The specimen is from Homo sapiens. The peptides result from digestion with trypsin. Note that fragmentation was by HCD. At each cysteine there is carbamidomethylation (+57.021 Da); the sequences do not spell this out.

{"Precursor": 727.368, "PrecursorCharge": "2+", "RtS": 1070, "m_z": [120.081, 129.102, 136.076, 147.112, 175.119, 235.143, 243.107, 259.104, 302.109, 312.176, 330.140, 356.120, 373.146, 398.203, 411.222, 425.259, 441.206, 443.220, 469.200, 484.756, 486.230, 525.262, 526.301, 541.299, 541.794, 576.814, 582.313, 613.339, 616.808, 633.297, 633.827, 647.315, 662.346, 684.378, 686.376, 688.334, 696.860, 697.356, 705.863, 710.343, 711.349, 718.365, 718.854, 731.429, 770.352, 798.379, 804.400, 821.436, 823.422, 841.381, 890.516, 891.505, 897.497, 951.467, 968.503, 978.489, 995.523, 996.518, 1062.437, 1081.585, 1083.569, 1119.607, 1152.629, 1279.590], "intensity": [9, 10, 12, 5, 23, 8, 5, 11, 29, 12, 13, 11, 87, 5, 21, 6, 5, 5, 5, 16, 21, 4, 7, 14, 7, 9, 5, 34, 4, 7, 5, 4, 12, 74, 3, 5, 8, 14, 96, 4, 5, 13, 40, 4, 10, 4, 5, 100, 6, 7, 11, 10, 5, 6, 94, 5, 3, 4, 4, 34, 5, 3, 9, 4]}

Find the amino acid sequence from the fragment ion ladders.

Converting the precursor at m/z 727.368 (2+) to neutral mass gives 1452.721 Da.

With water plus a proton (19.018) as the starting point, the y ladder from the C-terminus reads:
y1 175.119: +156.101 = R
y2 312.176: +137.057 = H
y3 425.259: +113.083 = L/I
y4 526.301: +101.042 = T
y5 613.339: +87.038 = S
y6 684.378: +71.039 = A
y7 821.436: +137.058 = H
y8 968.503: +147.067 = F
y9 1081.585: +113.082 = L/I
y10 1152.629: +71.044 = A
Delta (MH+ - last y): 301.10 = a gap that fits D + W (order open)

b series, N-terminal residue first, counted from a proton (1.007):
b ion 302.109: +301.102 = a gap that fits D + W (order open)
b ion 373.146: +71.037 = A
b ion 486.230: +113.084 = L/I
b ion 633.297: +147.067 = F
b ion 770.352: +137.055 = H
b ion 841.381: +71.029 = A

Reading, N- to C-terminus: [301.102 Da]ALFHASTLHR (unresolved stretches are given as masses). Any L could be I.

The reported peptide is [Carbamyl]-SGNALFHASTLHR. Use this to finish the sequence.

301.102 = [Carbamyl]-SGN (calculated 301.102)
The peptide's calculated mass is 1452.722 Da.

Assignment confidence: 99%
Fragment matches: 821.436 y7, 968.503 y8, 373.146 b4, 684.378 y6, 718.854 parent-NH3++, 1081.585 y9, 613.339 y5, 302.109 b3, 175.119 y1, 486.230 b5, 411.222 y7++, 484.756 y8++, 541.299 y9++, 718.365 parent-H2O++, 662.346 y12++, 312.176 y2, 356.120 b4-NH3, 770.352 b7, 120.081 immonium F, 1152.629 y10, 576.814 y10++, 526.301 y4, 841.381 b8, 633.297 b6, 425.259 y3, 951.467 y8-NH3, 469.200 b5-NH3, 804.400 y7-NH3, 243.107 internal GNA